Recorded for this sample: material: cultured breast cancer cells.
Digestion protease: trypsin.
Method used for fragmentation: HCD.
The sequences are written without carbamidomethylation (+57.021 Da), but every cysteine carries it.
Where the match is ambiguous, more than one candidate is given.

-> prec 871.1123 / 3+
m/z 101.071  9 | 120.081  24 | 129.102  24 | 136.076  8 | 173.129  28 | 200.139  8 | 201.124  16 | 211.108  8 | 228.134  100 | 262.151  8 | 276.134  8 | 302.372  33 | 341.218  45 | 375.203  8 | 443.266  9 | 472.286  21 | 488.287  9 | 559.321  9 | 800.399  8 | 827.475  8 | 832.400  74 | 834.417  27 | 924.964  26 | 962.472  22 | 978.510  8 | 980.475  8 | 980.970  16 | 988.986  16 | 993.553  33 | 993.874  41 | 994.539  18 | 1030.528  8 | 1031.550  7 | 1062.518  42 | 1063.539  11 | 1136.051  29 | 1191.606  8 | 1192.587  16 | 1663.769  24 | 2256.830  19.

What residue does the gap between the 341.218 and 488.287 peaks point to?
Peak-to-peak difference 147.069; matches phenylalanine (F), residue mass 147.068.

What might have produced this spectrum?
LNLFFQGKPPFMTQQQM[Oxidation]SPLSR
Certainty: 0.99

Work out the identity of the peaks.
228.134 b2; 832.400 y14++; 341.218 b3; 1062.518 y18++; 1136.051 y19++; 173.129 internal LS-CO; 834.417 y7; 924.964 y16++; 120.081 F immonium; 962.472 y8; 472.286 y4; 988.986 y17++; 201.124 internal LS; 1192.587 y20++; 980.970 y17-NH3++ isotope; 488.287 b4; 559.321 y5; 101.071 Q immonium; 980.475 y17-NH3++; 200.139 a2; 800.399 y14-CH4SO++; 1030.528 y18-CH4SO++; 276.134 internal FQ; 375.203 internal NLF; 262.151 y2; 211.108 b2-NH3

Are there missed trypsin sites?
No site was missed.

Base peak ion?
mz=228.134; ion=b2; description=the first 2 residues (LN), charge 1+